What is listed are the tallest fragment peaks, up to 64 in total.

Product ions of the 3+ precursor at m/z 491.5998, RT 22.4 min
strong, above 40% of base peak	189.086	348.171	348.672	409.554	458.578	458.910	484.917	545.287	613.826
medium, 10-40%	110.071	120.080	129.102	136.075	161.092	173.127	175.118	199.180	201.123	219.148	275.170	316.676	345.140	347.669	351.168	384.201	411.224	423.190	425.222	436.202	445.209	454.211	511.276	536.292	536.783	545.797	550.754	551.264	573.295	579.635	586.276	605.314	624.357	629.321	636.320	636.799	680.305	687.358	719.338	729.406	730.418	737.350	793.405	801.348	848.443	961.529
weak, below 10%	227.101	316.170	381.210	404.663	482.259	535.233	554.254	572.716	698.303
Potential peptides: {"VFHQISHLAQHR": "99%"}
Mods: none
Calculated mass: 1471.7797 Da
Intensity explained: 41%
Observed mass: 1471.778 Da
Residues the ladder does not order: A9-H11
Peak labels: 175.118 y1, 511.276 y4, 624.357 y5, 381.210 y6²⁺, 848.443 y7, 961.529 y8, 613.826 y10²⁺, 409.554 y10³⁺, 687.358 y11²⁺, 458.578 y11³⁺, 384.201 b3, 425.222 b7²⁺, 536.292 y9-H2O²⁺, 536.783 y9-NH3²⁺, 605.314 y10-NH3²⁺, 219.148 a2, 110.071 H immonium, 120.080 F immonium, 458.910 y11³⁺ iso1

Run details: Sample conditions: run type: standard. Fragmentation | HCD. No biological sample was used; the peptides were synthesised.